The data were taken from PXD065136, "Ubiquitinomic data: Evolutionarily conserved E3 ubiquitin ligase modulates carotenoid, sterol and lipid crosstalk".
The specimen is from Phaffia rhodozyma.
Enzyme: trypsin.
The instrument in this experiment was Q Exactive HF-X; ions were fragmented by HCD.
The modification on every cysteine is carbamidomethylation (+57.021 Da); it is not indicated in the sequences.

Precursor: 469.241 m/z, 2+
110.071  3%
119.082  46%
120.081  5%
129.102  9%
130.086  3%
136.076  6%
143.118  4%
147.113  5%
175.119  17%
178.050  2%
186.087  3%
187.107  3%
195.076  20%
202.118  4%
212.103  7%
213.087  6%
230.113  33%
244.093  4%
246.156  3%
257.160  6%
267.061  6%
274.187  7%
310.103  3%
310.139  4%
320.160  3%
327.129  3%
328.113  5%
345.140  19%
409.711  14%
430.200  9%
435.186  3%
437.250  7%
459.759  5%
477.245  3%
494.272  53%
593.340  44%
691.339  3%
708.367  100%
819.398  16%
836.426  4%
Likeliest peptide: TQDVGYVR, probability 99%
Calculated mass: 936.4665 Da
Intensity explained: 73%
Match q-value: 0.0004
Protein match: Uncharacterized conserved protein (A0A0F7SWA9)
Protein's organism: Phaffia rhodozyma
What each peak is: 136.076 = immonium Y; 175.119 = y1; 202.118 = a2; 212.103 = b2-H2O; 213.087 = b2-NH3; 230.113 = b2; 244.093 = QD internal; 257.160 = y2-NH3; 274.187 = y2; 320.160 = VGY internal; 327.129 = b3-H2O; 328.113 = b3-NH3; 345.140 = b3; 409.711 = y7-H2O 2+; 435.186 = DVGY internal; 437.250 = y3; 477.245 = y4-NH3; 494.272 = y4; 593.340 = y5; 691.339 = y6-NH3; 708.367 = y6; 819.398 = y7-NH3; 836.426 = y7